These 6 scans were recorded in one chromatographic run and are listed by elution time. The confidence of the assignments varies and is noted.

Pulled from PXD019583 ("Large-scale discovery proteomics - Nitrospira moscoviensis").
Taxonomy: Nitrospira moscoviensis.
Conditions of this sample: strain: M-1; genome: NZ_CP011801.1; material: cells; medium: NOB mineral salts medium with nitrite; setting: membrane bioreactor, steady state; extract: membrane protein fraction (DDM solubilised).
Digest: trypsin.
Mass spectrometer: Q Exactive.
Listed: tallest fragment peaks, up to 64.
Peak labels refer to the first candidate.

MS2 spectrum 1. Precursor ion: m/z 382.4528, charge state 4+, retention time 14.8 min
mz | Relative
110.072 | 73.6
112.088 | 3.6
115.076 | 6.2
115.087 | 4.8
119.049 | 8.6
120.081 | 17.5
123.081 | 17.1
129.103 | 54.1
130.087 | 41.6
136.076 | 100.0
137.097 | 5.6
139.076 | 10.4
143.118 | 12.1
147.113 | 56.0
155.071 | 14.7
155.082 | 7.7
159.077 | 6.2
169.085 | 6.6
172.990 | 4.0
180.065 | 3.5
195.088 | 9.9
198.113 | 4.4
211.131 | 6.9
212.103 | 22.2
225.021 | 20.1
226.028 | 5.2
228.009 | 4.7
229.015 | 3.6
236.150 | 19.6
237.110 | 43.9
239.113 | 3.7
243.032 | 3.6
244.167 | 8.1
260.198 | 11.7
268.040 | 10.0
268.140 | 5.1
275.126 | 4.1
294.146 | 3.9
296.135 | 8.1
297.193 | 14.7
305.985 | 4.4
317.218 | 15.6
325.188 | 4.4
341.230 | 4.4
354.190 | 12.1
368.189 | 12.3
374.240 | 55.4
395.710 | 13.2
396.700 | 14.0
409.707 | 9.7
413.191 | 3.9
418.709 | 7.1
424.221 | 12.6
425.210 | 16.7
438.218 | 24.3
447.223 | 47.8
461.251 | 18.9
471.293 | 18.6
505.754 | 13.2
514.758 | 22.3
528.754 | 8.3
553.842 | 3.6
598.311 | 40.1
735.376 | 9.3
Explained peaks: immonium Y (136.076); immonium H (110.072); y1 (147.113); y4 (374.240); y1-H2O (129.103); b7^2 (447.223); y1-NH3 (130.087); b4 (598.311); b7-H2O^2 (438.218); internal PGG (212.103); y5^2 (236.150); b3 (461.251); y5 (471.293); y3 (317.218); b5^2 (368.189); y2 (260.198); b6-H2O^2 (409.707); b5 (735.376); b8^2 (528.754); internal HTG (296.135); internal PG (155.082); b6^2 (418.709); internal TG (159.077); internal PGGL (325.188); internal HH (275.126); internal HT (239.113); immonium R-NH3 (112.088)
ID: (+27.99)-LYRHHTGYPGGLK (90%)
Calculated monoisotopic mass: 1525.7790 Da
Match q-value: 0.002
Organism: Nitrospira moscoviensis

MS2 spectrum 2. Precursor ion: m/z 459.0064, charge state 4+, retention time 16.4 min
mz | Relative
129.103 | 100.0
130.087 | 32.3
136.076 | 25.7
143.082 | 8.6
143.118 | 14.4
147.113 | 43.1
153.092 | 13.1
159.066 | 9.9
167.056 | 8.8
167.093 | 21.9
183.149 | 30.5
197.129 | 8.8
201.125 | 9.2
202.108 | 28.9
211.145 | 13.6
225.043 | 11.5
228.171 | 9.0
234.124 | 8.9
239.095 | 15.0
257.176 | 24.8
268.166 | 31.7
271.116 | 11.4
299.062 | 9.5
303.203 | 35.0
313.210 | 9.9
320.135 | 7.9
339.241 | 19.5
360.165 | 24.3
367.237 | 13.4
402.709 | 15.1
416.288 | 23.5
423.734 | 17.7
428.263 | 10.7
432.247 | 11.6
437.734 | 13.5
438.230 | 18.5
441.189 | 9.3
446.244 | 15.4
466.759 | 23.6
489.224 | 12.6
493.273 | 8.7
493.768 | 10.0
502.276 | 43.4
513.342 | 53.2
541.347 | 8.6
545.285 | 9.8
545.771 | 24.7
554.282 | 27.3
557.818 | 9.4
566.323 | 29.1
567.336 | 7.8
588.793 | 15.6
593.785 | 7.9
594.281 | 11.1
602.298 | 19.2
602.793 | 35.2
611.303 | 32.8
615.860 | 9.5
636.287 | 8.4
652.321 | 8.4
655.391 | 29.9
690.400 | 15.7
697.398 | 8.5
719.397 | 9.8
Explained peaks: y1-H2O (129.103); y5 (513.342); y1 (147.113); b10-NH3^2 (602.793); y3 (303.203); b10^2 (611.303); y1-NH3 (130.087); internal PIG (268.166); b9^2 (554.282); y5^2 (257.176); b9-NH3^2 (545.771); y4 (416.288); b10-H2O^2 (602.298); b7^2 (446.244); b7-NH3^2 (437.734); internal VPIG (367.237); y2-H2O (228.171); b5 (697.398); b11-NH3^2 (652.321)
ID: (+57.02)-QIRIEGHTDNVPIGVK (30%); else QIRIEGH(+57.02)TDNVPIGVK (30%); else QIRIE(+57.02)GHTDNVPIGVK (10%)
Localization is not certain.

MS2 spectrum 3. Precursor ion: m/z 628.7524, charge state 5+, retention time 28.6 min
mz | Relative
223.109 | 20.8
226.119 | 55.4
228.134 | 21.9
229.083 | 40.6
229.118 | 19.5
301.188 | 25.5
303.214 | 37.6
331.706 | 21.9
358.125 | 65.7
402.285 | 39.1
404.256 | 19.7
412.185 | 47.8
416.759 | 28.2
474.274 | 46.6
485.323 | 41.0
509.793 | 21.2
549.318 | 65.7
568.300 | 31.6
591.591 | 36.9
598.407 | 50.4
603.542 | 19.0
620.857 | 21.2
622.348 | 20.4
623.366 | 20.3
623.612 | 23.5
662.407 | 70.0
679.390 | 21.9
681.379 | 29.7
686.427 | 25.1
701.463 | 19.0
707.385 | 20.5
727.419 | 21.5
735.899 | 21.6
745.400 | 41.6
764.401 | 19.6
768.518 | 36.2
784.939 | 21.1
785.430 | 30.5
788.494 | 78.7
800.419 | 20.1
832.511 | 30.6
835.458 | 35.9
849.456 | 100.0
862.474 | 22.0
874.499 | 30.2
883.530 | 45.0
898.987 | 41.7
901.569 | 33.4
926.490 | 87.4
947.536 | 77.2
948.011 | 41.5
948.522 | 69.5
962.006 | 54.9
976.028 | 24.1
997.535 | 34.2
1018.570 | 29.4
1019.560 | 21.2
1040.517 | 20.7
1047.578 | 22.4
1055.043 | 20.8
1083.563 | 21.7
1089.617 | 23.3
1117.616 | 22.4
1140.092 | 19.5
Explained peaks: y8 (947.536); y5 (662.407); b17^2 (948.522); y4 (549.318); internal PGA (226.119); y5-CH4SO (598.407); internal PGAAN(+0.98) (412.185); y8^2 (474.274); b16^2 (898.987); y4-CH4SO (485.323); y3 (402.285); y2 (303.214); y7-CH4SO (768.518); b10-H2O^2 (568.300); y7 (832.511); y9 (1018.570); y7^2 (416.759); y10 (1089.617); internal GAV (228.134); y5^2 (331.706); y15^2 (735.899); y9^2 (509.793); b9 (1040.517); b12^2 (707.385); y12^2 (622.348)
ID: VVESRPEENLLFVRGAVPGAAN(+0.98)GLIM(+15.99)VRK with an M+1 precursor (90%)
Calculated monoisotopic mass: 3137.7019 Da
Organism: Nitrospira moscoviensis

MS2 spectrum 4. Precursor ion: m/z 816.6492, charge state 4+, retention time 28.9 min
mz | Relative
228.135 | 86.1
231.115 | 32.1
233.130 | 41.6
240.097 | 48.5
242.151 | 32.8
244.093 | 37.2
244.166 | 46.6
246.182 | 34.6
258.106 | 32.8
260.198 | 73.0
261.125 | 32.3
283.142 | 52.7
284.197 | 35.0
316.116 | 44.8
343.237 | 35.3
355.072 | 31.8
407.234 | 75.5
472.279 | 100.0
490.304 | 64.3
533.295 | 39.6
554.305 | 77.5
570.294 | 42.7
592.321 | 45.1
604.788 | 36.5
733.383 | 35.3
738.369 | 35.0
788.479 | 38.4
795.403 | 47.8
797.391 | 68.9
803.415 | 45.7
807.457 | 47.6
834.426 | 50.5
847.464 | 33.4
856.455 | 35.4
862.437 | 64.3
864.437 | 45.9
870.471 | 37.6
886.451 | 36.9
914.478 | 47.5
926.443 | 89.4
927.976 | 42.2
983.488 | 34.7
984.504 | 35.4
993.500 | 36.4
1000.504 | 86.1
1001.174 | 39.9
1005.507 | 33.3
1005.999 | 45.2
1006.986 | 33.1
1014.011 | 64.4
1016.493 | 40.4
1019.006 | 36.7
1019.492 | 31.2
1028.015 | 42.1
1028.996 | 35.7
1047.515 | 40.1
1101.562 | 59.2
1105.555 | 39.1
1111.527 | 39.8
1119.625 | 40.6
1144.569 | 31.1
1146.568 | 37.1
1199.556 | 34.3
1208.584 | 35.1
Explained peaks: y7 (926.443); internal GGI (228.135); y4 (554.305); y3 (407.234); y2 (260.198); y6 (797.391); y4-CH4SO (490.304); y7-CH4SO (862.437); internal PGQ (283.142); b3 (316.116); b20^2 (1028.015); y9-CH4SO (1047.515); y9 (1111.527); b20-H2O^2 (1019.006); y10^2 (604.788); y3-CH4SO (343.237); y10 (1208.584); internal IGA (242.151); b20-NH3^2 (1019.492); y10-CH4SO (1144.569)
ID: AEDGGIGARGPWEPVRTGFTPGQENEFM(+15.99)IK with an M+1 precursor (90%)
Calculated monoisotopic mass: 3261.5513 Da
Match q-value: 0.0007

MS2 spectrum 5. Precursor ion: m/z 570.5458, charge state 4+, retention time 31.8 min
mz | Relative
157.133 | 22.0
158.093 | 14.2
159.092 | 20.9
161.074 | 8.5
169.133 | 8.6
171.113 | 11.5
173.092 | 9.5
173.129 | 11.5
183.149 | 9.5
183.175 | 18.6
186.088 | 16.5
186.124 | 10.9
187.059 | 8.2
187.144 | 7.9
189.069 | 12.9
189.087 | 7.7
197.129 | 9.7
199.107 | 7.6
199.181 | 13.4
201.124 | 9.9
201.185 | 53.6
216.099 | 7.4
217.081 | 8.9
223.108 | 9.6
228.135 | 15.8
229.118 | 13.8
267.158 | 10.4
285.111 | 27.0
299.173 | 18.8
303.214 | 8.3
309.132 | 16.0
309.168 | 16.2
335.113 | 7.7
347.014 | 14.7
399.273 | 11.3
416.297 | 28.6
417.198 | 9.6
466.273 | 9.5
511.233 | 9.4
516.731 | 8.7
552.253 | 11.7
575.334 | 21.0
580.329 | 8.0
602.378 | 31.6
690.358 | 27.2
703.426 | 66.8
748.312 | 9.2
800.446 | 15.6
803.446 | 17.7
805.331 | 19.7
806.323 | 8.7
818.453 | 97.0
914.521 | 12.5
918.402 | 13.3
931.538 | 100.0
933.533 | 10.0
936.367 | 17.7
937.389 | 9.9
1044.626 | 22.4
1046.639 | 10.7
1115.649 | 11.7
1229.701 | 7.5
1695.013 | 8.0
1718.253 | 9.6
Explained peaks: y7 (931.538); y6 (818.453); y5 (703.426); y4 (602.378); y3 (416.297); y8 (1044.626); immonium W (159.092); internal INA (299.173); b9 (936.367); internal NA (186.088); internal IN (228.135); y6-H2O (800.446); internal NA-CO (158.093); internal LD (229.118); b2 (189.069); y9 (1115.649); internal GI (171.113); y3-NH3 (399.273); internal LD-CO (201.124); y7^2 (466.273); internal DT (217.081); a2 (161.074); y2 (303.214); internal DT-CO (189.087); y10 (1229.701); internal NT (216.099)
ID: MGNTRM(+15.99)N(+0.98)GGINALLDTWIRK with an M+1 precursor (75%); else MGN(+0.98)TRM(+15.99)NGGINALLDTWIRK with an M+1 precursor (10%)

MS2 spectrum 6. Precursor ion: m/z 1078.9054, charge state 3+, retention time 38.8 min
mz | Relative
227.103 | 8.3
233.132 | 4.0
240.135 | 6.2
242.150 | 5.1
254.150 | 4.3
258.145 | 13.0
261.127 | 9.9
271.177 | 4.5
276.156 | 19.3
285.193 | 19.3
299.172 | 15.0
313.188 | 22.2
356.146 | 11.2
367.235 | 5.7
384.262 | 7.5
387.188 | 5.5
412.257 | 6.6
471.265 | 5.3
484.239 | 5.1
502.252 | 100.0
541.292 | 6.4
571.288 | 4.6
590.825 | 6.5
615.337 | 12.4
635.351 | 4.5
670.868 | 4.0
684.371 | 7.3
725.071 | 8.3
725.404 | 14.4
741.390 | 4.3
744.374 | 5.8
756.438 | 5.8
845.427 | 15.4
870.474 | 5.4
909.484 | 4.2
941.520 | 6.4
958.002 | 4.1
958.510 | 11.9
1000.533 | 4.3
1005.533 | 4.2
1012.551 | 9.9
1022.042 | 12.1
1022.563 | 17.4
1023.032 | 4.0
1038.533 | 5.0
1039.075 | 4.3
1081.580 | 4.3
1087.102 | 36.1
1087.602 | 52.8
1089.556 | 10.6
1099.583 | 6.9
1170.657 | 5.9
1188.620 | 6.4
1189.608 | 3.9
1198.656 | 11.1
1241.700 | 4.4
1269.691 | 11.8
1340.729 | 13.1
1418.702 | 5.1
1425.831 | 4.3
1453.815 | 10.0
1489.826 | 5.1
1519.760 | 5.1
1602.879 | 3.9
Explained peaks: y4 (502.252); internal ALQ (313.188); y2 (276.156); y7 (845.427); b14 (1340.729); y2-H2O (258.145); y5 (615.337); y8 (958.510); b13 (1269.691); internal PEE (356.146); b12 (1198.656); y9 (1089.556); b15 (1453.815); b10 (1012.551); internal LM(+15.99) (261.127); internal PE (227.103); b11 (1099.583); b12-H2O^2 (590.825); y10 (1188.620); b11-H2O^2 (541.292); b9 (941.520); a12 (1170.657); y6 (744.374); b7 (756.438); y3-H2O (387.188); b8 (870.474); b9^2 (471.265); y12 (1418.702); y13 (1519.760); internal LQ (242.150); y4-H2O (484.239); b13^2 (635.351); a13 (1241.700); b11-H2O (1081.580); internal LM(+15.99)-CO (233.132); b14^2 (670.868); b20^2 (1023.032)
ID: VSRTALQNAASVAALM(+15.99)LTTEVMITEIPEEK with an M+2 precursor (98%)
Calculated monoisotopic mass: 3231.6731 Da
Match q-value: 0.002
Organism: Nitrospira moscoviensis